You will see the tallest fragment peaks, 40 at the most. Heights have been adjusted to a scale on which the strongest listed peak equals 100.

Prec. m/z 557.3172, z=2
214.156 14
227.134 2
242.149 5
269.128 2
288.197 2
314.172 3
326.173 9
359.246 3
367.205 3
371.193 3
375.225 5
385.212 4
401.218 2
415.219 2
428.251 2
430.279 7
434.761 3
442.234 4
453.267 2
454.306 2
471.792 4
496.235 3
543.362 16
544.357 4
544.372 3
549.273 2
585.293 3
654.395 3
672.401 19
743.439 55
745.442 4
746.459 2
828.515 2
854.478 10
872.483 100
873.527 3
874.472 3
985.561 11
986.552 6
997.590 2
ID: [+57.0215]-ALEAELAALR
Estimated confidence: strong
Could also be: -
Modified residues: carbamidomethylation on the N-terminus | Monoisotopic mass: 1112.6190 Da | Share of listed intensity explained: 75% | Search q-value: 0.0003 | Observed mass: 1112.620 Da | Residues whose order the peaks leave open: A8-R10
Annotation:
y(3): 359.246
y(4): 430.279
y(5): 543.362
y(6): 672.401
y(7): 743.439
y(8): 872.483
y(9): 985.561
b(2): 242.149
b(3): 371.193
b(4): 442.234
y(6)-H2O: 654.395
y(8)-H2O: 854.478
a(2): 214.156
int. LEA: 314.172

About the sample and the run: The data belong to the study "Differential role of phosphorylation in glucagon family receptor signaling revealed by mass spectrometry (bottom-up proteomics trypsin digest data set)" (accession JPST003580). Source species: Homo sapiens. The sample: strain: FreeStyle 293-F; material: cells; treatment: vehicle (DMSO); time: 10 min. The protease used was trypsin.